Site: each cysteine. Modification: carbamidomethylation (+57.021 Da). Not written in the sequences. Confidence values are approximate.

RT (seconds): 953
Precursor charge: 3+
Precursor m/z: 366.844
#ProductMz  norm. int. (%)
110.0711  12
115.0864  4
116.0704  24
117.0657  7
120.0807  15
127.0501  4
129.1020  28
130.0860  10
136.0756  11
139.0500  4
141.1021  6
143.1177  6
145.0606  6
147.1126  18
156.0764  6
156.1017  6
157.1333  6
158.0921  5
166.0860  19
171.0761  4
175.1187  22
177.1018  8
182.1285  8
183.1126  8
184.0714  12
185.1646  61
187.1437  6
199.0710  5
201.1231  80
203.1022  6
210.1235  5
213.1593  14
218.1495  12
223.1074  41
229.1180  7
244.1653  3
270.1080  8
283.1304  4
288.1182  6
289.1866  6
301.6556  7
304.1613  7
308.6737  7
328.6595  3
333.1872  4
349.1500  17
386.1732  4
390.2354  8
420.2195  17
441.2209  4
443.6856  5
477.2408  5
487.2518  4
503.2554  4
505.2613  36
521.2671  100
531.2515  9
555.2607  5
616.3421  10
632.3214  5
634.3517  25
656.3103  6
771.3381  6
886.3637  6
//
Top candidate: VLDDTNHER
Estimated confidence: 0.98
Formula: C44H71N15O18
Backbone bonds with an ion: 7 of 8
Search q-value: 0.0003
Protein match: 2',3'-cyclic-nucleotide 3'-phosphodiesterase (CNP, P06623)
Organism: Bos taurus
Specificity: one end was not made by the enzyme
Matched peaks: 175.1187 y1, 304.1613 y2, 441.2209 y3, 555.2607 y4, 656.3103 y5, 328.6595 y5^2, 771.3381 y6, 386.1732 y6^2, 886.3637 y7, 443.6856 y7^2, 213.1593 b2, 158.0921 y1-17, 185.1646 a2, 110.0711 immonium H

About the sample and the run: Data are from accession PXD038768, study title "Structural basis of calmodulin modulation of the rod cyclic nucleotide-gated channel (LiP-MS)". The sample under study is from Bos taurus. Conditions of this sample: material: rod outer segment membranes. Peptides were generated by digestion with trypsin. Mass spectrometer: Orbitrap Exploris 480. Fragmentation method: HCD.